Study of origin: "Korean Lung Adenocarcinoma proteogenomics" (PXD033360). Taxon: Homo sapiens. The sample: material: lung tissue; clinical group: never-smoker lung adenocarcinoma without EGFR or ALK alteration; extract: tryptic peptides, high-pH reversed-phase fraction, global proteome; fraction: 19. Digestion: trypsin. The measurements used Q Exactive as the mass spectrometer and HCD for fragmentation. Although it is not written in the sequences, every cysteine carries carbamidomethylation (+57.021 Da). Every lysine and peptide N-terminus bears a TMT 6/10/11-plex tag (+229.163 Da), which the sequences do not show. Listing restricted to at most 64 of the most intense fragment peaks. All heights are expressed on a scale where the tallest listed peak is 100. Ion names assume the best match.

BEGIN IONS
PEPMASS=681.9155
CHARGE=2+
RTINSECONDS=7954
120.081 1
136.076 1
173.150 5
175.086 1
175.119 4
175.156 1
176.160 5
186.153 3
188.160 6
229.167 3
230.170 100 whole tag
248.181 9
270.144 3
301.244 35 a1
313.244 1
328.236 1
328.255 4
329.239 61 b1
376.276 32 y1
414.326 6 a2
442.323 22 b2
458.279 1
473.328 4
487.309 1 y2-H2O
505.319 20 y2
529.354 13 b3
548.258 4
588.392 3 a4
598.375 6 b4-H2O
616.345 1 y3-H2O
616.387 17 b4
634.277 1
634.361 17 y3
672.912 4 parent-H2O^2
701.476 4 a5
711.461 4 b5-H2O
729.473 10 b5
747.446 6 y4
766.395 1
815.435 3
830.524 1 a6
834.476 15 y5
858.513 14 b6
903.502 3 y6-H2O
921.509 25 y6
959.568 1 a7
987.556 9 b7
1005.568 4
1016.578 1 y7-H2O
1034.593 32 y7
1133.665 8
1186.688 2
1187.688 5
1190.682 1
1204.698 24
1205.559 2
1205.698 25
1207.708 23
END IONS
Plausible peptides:
* VISSIEQ[+0.9840]K - weak
* VLSSIEQ[+0.9840]K - weak
Neutral mass: 1361.816 Da